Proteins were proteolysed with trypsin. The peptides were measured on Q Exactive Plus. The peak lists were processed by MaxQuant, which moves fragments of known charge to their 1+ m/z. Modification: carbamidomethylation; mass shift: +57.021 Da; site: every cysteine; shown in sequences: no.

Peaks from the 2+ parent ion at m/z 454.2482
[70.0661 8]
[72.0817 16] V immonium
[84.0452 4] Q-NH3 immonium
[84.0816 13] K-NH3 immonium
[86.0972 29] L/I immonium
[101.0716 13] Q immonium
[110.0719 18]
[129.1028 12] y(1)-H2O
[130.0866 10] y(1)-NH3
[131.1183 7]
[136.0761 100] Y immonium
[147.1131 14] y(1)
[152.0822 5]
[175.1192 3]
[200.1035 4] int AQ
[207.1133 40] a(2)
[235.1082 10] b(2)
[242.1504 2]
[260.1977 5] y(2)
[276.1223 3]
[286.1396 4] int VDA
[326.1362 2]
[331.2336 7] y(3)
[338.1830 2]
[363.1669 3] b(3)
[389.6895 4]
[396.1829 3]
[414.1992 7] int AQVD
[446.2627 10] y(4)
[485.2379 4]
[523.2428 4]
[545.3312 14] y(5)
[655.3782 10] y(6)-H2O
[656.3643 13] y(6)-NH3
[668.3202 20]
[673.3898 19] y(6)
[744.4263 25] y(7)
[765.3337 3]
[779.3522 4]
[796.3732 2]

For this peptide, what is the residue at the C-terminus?
Lysine (K)

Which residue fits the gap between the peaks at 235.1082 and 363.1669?
Gap of 128.0587 observed, consistent with residue mass 128.0586 for glutamine (Q).

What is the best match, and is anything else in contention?
YAQVDAIK 0.99

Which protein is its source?
Polyribonucleotide nucleotidyltransferase (pnp, A0A7H8UCQ7), residues 267 to 274.

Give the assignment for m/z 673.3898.
The annotation at m/z 673.3898 is y(6), which stands for the last 6 residues (QVDAIK), charge 1+.

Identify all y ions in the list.
y1, y2, y3, y4, y5, y6 and y7.